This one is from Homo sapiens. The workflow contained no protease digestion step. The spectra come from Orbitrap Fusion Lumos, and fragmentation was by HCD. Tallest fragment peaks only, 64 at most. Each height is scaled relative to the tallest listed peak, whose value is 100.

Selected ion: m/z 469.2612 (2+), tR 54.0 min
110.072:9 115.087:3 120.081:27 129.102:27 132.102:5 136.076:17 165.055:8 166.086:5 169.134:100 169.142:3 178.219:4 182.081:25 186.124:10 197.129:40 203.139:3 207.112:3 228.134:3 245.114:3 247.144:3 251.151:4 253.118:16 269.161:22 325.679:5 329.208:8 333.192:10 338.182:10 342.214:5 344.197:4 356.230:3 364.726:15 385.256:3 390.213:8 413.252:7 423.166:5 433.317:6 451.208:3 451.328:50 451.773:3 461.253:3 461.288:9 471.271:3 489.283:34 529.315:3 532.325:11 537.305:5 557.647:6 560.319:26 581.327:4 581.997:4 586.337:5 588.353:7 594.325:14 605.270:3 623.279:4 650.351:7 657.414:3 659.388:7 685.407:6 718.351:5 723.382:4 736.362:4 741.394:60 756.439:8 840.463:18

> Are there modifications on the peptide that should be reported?
No reportable modification.

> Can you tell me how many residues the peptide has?
Its length is 9 residues.

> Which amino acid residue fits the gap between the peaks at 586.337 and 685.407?
They sit 99.070 apart, and that matches valine (V) (residue mass 99.068).

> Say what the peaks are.
120.08 immonium F, 136.08 immonium Y, 169.13 a(2), 182.08 y(1), 186.12 internal GK, 197.13 b(2), 228.13 internal GVA, 247.14 internal VF, 253.12 y(2), 333.19 internal FGK, 342.21 internal GKGV, 344.20 b(3), 356.23 internal KGVA, 390.21 internal FGKG, 529.32 b(5), 537.31 y(5), 586.34 b(6), 594.33 y(6), 657.41 a(7), 685.41 b(7), 741.39 y(7), 756.44 b(8), 840.46 y(8)

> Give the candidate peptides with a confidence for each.
PVFGKGVAY - firm, 99%

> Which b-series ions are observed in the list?
b2, b3, b5, b6, b7 and b8.